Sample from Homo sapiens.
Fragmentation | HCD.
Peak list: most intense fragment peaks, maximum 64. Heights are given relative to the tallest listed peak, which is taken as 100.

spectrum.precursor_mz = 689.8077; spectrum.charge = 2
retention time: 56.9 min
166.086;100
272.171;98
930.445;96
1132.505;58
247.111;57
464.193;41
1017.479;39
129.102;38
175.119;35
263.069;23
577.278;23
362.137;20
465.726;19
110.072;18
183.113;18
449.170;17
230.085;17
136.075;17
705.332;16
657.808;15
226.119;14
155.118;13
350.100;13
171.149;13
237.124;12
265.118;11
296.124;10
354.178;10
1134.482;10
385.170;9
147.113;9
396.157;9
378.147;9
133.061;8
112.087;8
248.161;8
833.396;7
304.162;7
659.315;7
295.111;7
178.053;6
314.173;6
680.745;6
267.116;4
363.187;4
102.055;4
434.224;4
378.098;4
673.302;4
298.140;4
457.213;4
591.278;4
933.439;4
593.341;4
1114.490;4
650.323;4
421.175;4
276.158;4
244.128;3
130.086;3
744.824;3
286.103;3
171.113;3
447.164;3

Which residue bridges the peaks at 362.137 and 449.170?
Here the gap is 87.033, a match for serine (S) with its residue mass of 87.032.

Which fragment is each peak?
y1	175.119
y2	304.162
y3	464.193
y4	577.278
y5	705.332
y6	833.396
y7	930.445
y7^2	465.726
y8	1017.479
y9	1132.505
b2	247.111
b3	362.137
b4	449.170
y3-NH3	447.164
y7-NH3^2	457.213
y9-H2O	1114.490
b2-CH4SO	183.113
b3-CH4SO	298.140
b4-CH4SO	385.170
a4	421.175
precursor-CH4SO^2	657.808
int PQ	226.119
int M(ox)D	263.069
int M(ox)DS	350.100
int PQQ	354.178
E immonium	102.055
R-NH3 immonium	112.087

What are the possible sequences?
VM(ox)DSPQQIC(cam)ER
Estimated confidence: 99%
Alternatives: -